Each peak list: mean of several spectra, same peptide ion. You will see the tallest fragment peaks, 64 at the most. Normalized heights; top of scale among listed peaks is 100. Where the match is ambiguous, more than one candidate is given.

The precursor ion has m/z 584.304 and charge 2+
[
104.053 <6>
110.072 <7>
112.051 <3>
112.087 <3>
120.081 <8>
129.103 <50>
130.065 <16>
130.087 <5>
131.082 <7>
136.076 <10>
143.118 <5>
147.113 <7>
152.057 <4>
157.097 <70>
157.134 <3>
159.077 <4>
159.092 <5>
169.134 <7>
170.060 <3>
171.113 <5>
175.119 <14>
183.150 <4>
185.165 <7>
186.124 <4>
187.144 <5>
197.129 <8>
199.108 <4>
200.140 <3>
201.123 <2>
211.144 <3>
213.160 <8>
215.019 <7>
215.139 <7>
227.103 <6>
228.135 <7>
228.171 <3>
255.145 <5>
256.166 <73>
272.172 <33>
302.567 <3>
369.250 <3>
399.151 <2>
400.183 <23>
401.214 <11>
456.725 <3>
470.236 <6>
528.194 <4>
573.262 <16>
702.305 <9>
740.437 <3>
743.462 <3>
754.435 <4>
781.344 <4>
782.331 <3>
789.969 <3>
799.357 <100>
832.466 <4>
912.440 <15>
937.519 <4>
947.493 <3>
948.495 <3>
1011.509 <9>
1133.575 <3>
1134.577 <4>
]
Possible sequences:
- (carb)-IVLPEGDEPR, probability 99%
Explained intensity: 72% | Cleavages seen: 8 of 9 | Protein match: Phosphate acetyltransferase (pta, P0A9M8) | Protein positions: 407-416
Interpreted peaks: y7+ at 799.36 | b2+ at 256.17 | b1+ at 157.10 | a1+ at 129.10 | y2+ at 272.17 | y7++ at 400.18 | y5+ at 573.26 | y8+ at 912.44 | y1+ at 175.12 | y3+ at 401.21 | y9+ at 1011.51 | y6+ at 702.31 | int(VL) at 213.16 | int(VL-CO) at 185.17 | int(PE) at 227.10 | y2-NH3+ at 255.15 | int(PE-CO) at 199.11 | y7-H2O+ at 781.34 | int(LP-CO) at 183.15 | int(PEGDE) at 528.19 | y7-NH3+ at 782.33 | a2+ at 228.17 | y8++ at 456.73 | R-NH3 immonium at 112.09 | int(LP) at 211.14 | b3+ at 369.25 | int(PEGD) at 399.15

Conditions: Organism(s): Escherichia coli. Fragmented using HCD.